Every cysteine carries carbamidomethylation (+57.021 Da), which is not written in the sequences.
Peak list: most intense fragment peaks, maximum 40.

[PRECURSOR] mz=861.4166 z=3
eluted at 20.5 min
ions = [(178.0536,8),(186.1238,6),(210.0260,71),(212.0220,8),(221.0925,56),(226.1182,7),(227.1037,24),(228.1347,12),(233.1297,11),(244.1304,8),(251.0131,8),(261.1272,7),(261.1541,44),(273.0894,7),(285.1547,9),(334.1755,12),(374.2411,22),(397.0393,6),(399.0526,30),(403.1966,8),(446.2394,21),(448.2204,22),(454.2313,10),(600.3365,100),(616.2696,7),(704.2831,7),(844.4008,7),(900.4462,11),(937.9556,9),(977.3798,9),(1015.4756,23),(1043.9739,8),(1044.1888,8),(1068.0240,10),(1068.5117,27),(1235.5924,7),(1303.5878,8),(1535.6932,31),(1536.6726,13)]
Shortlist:
#1 YGLNPYGKLSWCKDGQDPEINK - good
PTMs: only the fixed ones
Calculated mass: 2581.2271 Da
Mass error: +0.3 ppm
Backbone bonds with an ion: 10 of 21
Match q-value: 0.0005
Order not fixed by the main ion series: Y1-G2, P5-Y6, G7-W11, C12-K13, G15-D17, P18-E19, N21-K22
Peak identities: int(GK) 186.1238, b2 221.0925, int(PE) 227.1037, int(LN) 228.1347, y2-NH3 244.1304, y2 261.1541, int(GLN) 285.1547, b3 334.1755, y3 374.2411, int(PYGK) 446.2394, b4 448.2204, int(PEIN) 454.2313, y5 600.3365, y8 900.4462, y16++ 937.9556, y9 1015.4756, y18++ 1068.0240, y11 1303.5878

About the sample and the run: Protease for the digest: trypsin. Fragmentation by HCD; spectra measured on Q Exactive HF.